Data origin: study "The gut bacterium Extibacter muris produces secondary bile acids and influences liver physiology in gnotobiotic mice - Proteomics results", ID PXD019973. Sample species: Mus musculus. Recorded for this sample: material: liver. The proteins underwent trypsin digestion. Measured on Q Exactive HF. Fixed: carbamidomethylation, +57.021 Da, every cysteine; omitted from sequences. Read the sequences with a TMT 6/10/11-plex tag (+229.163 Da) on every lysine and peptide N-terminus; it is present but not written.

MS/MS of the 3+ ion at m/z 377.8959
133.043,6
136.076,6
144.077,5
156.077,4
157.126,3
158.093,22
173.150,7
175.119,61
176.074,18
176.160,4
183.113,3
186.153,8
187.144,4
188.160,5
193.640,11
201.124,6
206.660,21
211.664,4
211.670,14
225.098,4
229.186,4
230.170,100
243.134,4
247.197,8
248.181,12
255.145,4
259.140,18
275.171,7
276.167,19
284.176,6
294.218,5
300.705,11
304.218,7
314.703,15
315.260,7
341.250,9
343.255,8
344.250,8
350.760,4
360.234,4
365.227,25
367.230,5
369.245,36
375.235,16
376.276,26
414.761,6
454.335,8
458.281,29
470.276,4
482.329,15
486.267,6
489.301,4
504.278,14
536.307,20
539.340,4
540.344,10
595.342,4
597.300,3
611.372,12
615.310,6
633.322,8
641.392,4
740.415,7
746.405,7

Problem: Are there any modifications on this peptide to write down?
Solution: No, none.

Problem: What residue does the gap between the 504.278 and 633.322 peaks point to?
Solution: Subtraction gives 129.044, which matches the residue mass of glutamate (E) (129.043).

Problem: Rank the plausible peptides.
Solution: RLEEVTR
Estimated probability: 99%

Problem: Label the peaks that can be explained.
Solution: cleaved tag (230.170), y1 (175.119), y1-NH3 (158.093), y2 (276.167), y2-NH3 (259.140), y3 (375.235), b2-NH3 (482.329), b3 2+ (314.703), y4 (504.278), b3-NH3 (611.372), b1 2+ (193.640), y5 (633.322), b4-NH3 (740.415), y6 (746.405), y5-H2O (615.310), y4-H2O (486.267), b6-H2O 2+ (470.276)

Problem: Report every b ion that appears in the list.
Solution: b1 and b3.

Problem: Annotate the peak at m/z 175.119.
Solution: Ion y1 is the peak at m/z 175.119: the last residue (R), charge 1+.

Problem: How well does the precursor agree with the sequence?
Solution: The calculated m/z comes out at 377.8943, for an error of +4.2 ppm.